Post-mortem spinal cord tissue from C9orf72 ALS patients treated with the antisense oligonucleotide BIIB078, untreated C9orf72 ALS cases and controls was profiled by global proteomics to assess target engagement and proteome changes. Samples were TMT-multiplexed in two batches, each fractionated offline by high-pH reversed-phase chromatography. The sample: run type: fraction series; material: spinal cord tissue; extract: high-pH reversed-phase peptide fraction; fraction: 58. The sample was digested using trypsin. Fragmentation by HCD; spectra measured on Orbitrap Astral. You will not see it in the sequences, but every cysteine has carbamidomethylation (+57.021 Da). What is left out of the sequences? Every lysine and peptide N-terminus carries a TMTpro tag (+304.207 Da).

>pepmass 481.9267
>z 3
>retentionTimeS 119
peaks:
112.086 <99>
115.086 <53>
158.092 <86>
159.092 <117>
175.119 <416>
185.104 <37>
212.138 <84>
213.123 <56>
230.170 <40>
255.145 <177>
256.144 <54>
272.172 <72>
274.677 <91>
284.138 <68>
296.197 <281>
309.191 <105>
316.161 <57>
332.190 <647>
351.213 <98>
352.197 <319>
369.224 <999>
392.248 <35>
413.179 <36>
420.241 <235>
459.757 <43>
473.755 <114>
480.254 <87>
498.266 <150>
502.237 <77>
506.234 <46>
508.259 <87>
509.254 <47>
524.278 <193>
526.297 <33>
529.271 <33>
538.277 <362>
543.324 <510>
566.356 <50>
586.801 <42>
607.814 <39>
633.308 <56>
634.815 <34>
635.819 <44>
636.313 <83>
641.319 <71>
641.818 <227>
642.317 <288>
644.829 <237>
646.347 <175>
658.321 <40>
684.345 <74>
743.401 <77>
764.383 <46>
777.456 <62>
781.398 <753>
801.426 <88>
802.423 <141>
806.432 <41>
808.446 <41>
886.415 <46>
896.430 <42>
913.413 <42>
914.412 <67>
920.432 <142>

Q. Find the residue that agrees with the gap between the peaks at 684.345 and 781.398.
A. Taking the difference yields 97.053, in agreement with proline (P), residue mass 97.053.

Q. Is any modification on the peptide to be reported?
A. Nope.

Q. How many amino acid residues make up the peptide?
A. Residues: 9.

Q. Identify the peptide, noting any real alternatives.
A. SRDPWEPPR
Probability: 0.99

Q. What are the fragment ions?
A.
| m/z | ion |
|---|---|
| 175.119 | y1 |
| 272.172 | y2 |
| 369.224 | y3 |
| 498.266 | y4 |
| 684.345 | y5 |
| 781.398 | y6 |
| 896.430 | y7 |
| 392.248 | b1 |
| 274.677 | b2²⁺ |
| 332.190 | b3²⁺ |
| 473.755 | b5²⁺ |
| 538.277 | b6²⁺ |
| 586.801 | b7²⁺ |
| 158.092 | y1-NH3 |
| 255.145 | y2-NH3 |
| 351.213 | y3-H2O |
| 352.197 | y3-NH3 |
| 480.254 | y4-H2O |
| 646.347 | b3-NH3 |
| 743.401 | b4-NH3 |
| 529.271 | b6-H2O²⁺ |
| 256.144 | int. PW-CO |
| 284.138 | int. PW |
| 413.179 | int. PWE |
| 112.086 | immonium R-NH3 |
| 159.092 | immonium W |